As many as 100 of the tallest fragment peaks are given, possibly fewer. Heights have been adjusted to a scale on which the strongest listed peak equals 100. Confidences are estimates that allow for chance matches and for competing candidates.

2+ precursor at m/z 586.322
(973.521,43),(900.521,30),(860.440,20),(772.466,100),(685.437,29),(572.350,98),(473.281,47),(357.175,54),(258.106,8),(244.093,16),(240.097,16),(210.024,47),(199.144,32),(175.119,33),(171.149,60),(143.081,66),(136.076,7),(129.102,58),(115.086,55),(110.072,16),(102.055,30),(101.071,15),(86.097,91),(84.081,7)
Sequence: AAEQSIVNALR
Chance of being right: 99%
PTMs: none
Elemental formula: C49H86N16O17
Intensity explained: 63%
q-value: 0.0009
Explained peaks: Imm-L/I = 86.097; Imm-Q = 101.071; Imm-E = 102.055; a2+ = 115.086; b2+ = 143.081; y1+ = 175.119; EQ-H2O internal = 240.097; EQ internal = 258.106; y4+ = 473.281; y5+ = 572.350; y6+ = 685.437; y7+ = 772.466; y8+ = 900.521

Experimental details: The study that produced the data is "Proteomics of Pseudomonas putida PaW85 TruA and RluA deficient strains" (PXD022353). This one is from Pseudomonas putida KT2440. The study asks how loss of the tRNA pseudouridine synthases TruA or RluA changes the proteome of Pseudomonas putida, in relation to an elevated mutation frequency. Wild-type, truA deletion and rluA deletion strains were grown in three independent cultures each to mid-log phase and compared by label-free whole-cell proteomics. Conditions of this sample: strain: PaW85 (KT2440 isogenic); material: whole cells; genotype: rluA deletion; medium: M9 glucose + casamino acids; time: mid-log phase. The peptides result from digestion with trypsin. Instrument = LTQ Orbitrap XL.